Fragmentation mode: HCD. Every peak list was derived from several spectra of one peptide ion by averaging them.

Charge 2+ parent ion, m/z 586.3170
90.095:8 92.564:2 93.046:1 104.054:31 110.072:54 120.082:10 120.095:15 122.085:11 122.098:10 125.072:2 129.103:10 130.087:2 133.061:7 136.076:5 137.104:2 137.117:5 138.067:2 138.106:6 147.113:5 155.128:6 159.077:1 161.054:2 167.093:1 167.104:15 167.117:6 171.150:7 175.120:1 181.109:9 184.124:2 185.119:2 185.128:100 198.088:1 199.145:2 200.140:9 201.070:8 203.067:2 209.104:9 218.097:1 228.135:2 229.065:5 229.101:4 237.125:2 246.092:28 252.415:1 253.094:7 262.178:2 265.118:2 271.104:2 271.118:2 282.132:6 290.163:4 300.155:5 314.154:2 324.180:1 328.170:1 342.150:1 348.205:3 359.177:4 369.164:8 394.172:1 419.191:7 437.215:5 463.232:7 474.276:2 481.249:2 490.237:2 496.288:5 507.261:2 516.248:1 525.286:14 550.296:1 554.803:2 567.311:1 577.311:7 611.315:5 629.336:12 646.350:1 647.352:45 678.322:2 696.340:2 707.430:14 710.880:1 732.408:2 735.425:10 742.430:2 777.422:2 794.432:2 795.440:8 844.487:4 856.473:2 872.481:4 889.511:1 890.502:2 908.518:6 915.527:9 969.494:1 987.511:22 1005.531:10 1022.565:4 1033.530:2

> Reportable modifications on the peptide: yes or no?
Yes. To be listed: a heavy SILAC label on R4 and a heavy SILAC label on R9.

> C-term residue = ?
R, arginine.

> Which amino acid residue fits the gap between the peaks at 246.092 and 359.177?
With a residue mass of 113.084, leucine or isoleucine (L/I) matches the gap of 113.085.

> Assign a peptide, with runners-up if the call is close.
MNIR(+10.01)PLHDR(+10.01) (99%)

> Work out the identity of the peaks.
185.128 -> y1, 300.155 -> y2, 437.215 -> y3, 550.296 -> y4, 647.352 -> y5, 324.180 -> y5^2, 246.092 -> b2, 359.177 -> b3, 525.286 -> b4, 735.425 -> b6, 872.481 -> b7, 987.511 -> b8, 167.117 -> y1-18, 629.336 -> y5-18, 229.065 -> b2-17, 342.150 -> b3-17, 969.494 -> b8-18, 218.097 -> a2, 707.430 -> a6, 844.487 -> a7, 577.311 -> prec-18^2, 200.140 -> int NI-28, 228.135 -> int NI, 253.094 -> int HD, 348.205 -> int PLH, 463.232 -> int PLHD, 104.054 -> M immonium, 110.072 -> H immonium

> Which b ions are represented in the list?
b2, b3, b4, b6, b7 and b8.